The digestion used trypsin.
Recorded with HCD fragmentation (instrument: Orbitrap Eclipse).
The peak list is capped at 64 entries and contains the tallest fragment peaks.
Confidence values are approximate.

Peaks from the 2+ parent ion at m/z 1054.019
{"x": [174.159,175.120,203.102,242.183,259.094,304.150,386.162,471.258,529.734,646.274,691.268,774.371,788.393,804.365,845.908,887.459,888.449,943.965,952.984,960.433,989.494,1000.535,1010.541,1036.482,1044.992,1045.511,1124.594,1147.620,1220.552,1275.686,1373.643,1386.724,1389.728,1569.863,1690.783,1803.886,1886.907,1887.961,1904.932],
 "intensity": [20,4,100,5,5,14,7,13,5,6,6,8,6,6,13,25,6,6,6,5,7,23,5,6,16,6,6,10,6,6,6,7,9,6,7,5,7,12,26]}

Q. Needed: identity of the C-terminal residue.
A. The residue is serine (S).

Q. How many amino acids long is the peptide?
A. Residue count: 19.

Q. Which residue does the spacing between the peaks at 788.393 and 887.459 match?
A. Delta = 99.066; match: valine (V) (residue mass 99.068).

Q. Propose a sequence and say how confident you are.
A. IKNDPYGVIFQNGEDLTPS
Match confidence: very high

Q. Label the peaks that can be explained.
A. y2 = 203.102, b2 = 242.183, y3 = 304.150, b4 = 471.258, b7 = 788.393, b15^2+ = 845.908, b8 = 887.459, b17-H2O^2+ = 943.965, b17^2+ = 952.984, y9 = 960.433, b9 = 1000.535, prec-NH3^2+ = 1045.511, b10 = 1147.620, b11 = 1275.686, b12 = 1389.728, b15 = 1690.783, b16 = 1803.886, b17-H2O = 1886.907, b17 = 1904.932

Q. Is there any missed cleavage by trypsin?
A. The number of missed sites is 1: after K2.